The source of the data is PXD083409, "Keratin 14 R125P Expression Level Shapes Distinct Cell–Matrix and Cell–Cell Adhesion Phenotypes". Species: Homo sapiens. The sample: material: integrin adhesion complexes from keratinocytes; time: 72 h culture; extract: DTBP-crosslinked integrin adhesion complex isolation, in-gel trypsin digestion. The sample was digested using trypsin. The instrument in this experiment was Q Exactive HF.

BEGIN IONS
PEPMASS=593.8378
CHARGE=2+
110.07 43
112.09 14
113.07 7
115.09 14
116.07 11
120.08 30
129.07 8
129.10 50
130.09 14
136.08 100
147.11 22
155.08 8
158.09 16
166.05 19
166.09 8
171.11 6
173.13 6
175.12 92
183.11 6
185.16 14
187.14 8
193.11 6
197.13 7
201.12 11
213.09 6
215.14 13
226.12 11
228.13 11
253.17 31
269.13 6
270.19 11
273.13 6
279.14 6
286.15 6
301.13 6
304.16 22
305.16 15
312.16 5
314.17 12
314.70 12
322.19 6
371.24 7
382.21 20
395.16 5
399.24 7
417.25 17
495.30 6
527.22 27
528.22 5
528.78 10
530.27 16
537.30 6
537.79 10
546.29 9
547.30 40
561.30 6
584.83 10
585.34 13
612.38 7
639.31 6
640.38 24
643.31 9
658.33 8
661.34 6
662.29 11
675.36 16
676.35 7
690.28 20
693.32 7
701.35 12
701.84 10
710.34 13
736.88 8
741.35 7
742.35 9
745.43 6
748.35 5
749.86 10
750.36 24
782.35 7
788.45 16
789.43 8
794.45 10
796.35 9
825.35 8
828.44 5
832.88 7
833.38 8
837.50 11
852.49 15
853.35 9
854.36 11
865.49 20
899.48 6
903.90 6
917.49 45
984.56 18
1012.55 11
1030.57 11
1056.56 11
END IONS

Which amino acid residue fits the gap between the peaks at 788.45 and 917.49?
The observed gap, 129.04, agrees with the residue mass of glutamate (E), 129.04.

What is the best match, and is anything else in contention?
IREIQPGAFR [near certain]

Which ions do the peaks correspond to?
175.12  y1
322.19  y2
547.30  y5
675.36  y6
788.45  y7
917.49  y8
537.30  y9²⁺
270.19  b2
399.24  b3
640.38  b5
794.45  b7
865.49  b8
1012.55  b9
158.09  y1-NH3
305.16  y2-NH3
530.27  y5-NH3
658.33  y6-NH3
899.48  y8-H2O
1056.56  y9-NH3
528.78  y9-NH3²⁺
253.17  b2-NH3
382.21  b3-NH3
495.30  b4-NH3
371.24  a3
612.38  a5
837.50  a8
584.83  p-H2O²⁺
585.34  p-NH3²⁺
226.12  int PGA
112.09  Imm-R-NH3
120.08  Imm-F

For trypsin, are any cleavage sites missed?
1 (after R2).